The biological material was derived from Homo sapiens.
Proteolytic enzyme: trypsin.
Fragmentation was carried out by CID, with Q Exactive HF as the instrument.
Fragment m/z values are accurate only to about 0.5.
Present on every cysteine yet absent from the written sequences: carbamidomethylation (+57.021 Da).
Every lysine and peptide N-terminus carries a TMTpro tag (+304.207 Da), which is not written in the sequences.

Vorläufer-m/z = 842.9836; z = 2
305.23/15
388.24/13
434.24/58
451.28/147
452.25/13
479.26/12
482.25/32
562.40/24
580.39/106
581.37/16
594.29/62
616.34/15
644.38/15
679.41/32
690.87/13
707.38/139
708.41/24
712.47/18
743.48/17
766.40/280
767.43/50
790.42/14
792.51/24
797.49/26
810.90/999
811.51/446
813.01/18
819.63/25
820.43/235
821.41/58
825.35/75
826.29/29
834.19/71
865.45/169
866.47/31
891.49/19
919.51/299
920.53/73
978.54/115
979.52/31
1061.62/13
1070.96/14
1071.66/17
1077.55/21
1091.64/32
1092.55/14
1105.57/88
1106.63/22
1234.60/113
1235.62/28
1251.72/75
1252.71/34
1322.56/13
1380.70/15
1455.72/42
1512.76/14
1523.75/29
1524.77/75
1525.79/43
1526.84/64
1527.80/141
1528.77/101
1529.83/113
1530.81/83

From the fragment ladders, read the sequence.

The neutral mass of the precursor (m/z 842.9836, 2+) is 1683.953 Da.

y-ion ladder, read starting at the C-terminus, from H2O plus a proton (19.018):
y1 451.28: +432.26 = K(+304.21)
y2 580.39: +129.11 = E
y3 766.40: +186.01 = W
y4 865.45: +99.05 = V
y5 978.54: +113.09 = L/I
y6 1091.64: +113.10 = L/I
y7 1251.72: +160.08 = C(+57.02)
Remaining mass between the last y ion and MH+: 433.24 = E with the terminal +304.21

The b ions, taken from the N-terminus, build up from a proton (1.007):
b2 594.29: +593.28 = a gap, perhaps C(+57.02) + E, after taking off the terminal +304.21
b3 707.38: +113.09 = L/I
b4 820.43: +113.05 = L/I
b5 919.51: +99.08 = V
b6 1105.57: +186.06 = W
b7 1234.60: +129.03 = E
From the last b ion to the whole peptide (MH+ - H2O): 432.35 = K(+304.21)

For the matched peptide, ECIIVWEK, the calculated mass is 1683.952 Da. The mass differences alone cannot distinguish L from I.

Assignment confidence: secure
Fragment matches: {"b5": 919.51, "y3": 766.40, "b4": 820.43, "y4": 865.45, "y1": 451.28, "b3": 707.38, "y5": 978.54, "b7": 1234.60, "y2": 580.39, "b6": 1105.57, "y7": 1251.72, "b5 isotope": 920.53, "p-18^2+": 834.19, "b2": 594.29, "b4 isotope": 821.41, "y3 isotope": 767.43, "y7 isotope": 1252.71, "a3": 679.41, "y6": 1091.64, "y4 isotope": 866.47, "y5 isotope": 979.52, "b7 isotope": 1235.62, "b3 isotope": 708.41, "y2-18": 562.40, "a4": 792.51, "b6 isotope": 1106.63, "a6": 1077.55, "y2 isotope": 581.37, "y6 isotope": 1092.55, "y1 isotope": 452.25}